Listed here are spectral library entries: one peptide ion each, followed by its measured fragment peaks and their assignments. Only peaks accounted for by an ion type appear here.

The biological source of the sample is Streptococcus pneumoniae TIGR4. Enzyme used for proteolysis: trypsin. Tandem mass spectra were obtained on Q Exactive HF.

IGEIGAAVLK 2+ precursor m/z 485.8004
72.082, 2 <Imm-V>
86.097, 100 <Imm-L/I>
102.055, 10 <Imm-E>
130.087, 2 <y1-NH3>
143.118, 7 <a2>
147.114, 6 <y1>
171.113, 28 <b2>
187.071, 7 <int. GE>
200.103, 8 <int. GAA>
215.139, 4 <int. EI-CO>
243.134, 2 <int. EI>
260.197, 14 <y2>
272.164, 4 <a3>
299.171, 10 <int. GAAV>
313.188, 6 <int. IGAA>
359.262, 7 <y3>
413.244, 2 <b4>
430.302, 6 <y4>
501.345, 2 <y5>
558.363, 22 <y6>
671.447, 6 <y7>
800.497, 2 <y8>
857.516, 8 <y9>
Confidence: firm

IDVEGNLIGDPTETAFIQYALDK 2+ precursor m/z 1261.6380
201.125, 16 <a2>
228.135, 13 <int. NL>
229.117, 35 <b2>
262.139, 22 <y2>
283.101, 15 <int. EGN-H2O>
285.155, 44 <int. GNL>
301.113, 26 <int. EGN>
344.143, 10 <int. DVE>
375.224, 22 <y3>
414.195, 33 <int. EGNL>
446.257, 26 <y4>
496.249, 12 <b5-H2O>
609.321, 48 <y5>
611.255, 60 <b6-NH3>
628.291, 48 <b6>
647.296, 26 <int. PTETAF>
713.377, 16 <a7>
719.368, 13 <y6-H2O>
720.346, 27 <y6-NH3>
724.350, 31 <b7-NH3>
737.375, 44 <y6>
741.378, 51 <b7>
850.448, 29 <y7>
997.519, 31 <y8>
1068.579, 23 <y9>
1169.625, 26 <y10>
1496.754, 100 <y13>
1611.804, 15 <y14>
1668.780, 70 <y15>
1781.867, 27 <y16>
Confidence: firm

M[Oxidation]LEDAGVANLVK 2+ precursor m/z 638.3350
129.102, 13 <y1-H2O>
130.086, 15 <y1-NH3>
147.113, 18 <y1>
197.128, 26 <b2-CH4SO>
233.132, 100 <a2>
246.180, 13 <y2>
261.126, 31 <b2>
326.170, 21 <b3-CH4SO>
390.170, 20 <b3>
544.348, 18 <y5>
700.444, 18 <y7>
886.503, 26 <y9>
1015.543, 20 <y10>
Confidence: firm